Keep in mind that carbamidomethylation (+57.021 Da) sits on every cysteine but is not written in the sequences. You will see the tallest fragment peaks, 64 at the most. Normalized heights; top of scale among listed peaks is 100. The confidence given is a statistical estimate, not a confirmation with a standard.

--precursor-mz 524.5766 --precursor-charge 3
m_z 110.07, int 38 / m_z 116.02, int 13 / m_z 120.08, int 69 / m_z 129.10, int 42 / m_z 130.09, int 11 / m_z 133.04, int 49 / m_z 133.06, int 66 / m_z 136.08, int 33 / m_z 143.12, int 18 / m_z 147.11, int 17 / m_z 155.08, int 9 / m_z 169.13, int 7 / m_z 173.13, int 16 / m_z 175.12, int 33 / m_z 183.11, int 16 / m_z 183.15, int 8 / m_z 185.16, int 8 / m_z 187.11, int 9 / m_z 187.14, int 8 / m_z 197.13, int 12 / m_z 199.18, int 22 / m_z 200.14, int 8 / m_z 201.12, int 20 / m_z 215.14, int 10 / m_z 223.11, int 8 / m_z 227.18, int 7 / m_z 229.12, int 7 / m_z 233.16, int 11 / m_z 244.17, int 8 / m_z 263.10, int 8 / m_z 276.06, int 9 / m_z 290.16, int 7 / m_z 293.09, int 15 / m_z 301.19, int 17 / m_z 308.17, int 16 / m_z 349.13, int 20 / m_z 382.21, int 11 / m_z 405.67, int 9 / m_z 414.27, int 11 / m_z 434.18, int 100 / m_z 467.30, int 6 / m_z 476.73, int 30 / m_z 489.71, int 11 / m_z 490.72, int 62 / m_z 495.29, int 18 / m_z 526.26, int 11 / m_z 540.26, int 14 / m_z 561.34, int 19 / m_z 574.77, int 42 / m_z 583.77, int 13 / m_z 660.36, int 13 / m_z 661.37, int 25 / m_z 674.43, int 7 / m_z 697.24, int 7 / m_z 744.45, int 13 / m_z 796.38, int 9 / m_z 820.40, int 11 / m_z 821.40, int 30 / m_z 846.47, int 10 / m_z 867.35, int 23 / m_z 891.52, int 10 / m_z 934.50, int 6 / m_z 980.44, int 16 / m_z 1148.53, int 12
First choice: GIHFCHDLVSLCN, probability 99%
Mods: only the fixed ones
Monoisotopic mass: 1570.7021 Da
Precursor error: +3.8 ppm
Explained intensity: 52%
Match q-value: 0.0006
Protein match: Glutaminase kidney isoform, mitochondrial (Gls, D3Z7P3)
Protein positions: 519-531
Organism: Mus musculus
Termini: one end was not made by the enzyme
Order not shown by the fragments: G1-H3, F4-D7
Ions assigned: 133.06 y1; 293.09 y2; 308.17 b3; 867.35 b7; 434.18 b7 2+; 980.44 b8; 490.72 b8 2+; 540.26 b9 2+; 583.77 b10 2+; 276.06 y2-NH3; 290.16 b3-H2O; 1148.53 b10-H2O; 574.77 b10-H2O 2+; 143.12 a2; 173.13 SL-CO internal; 183.11 SL-H2O internal; 187.11 VS internal; 201.12 SL internal; 229.12 DL internal; 110.07 immonium H; 120.08 immonium F; 133.04 immonium C(cam)

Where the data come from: Sample species: Mus musculus. Sample details: genotype: wild type. The proteins underwent trypsin digestion. Acquisition: HCD on Q Exactive Plus.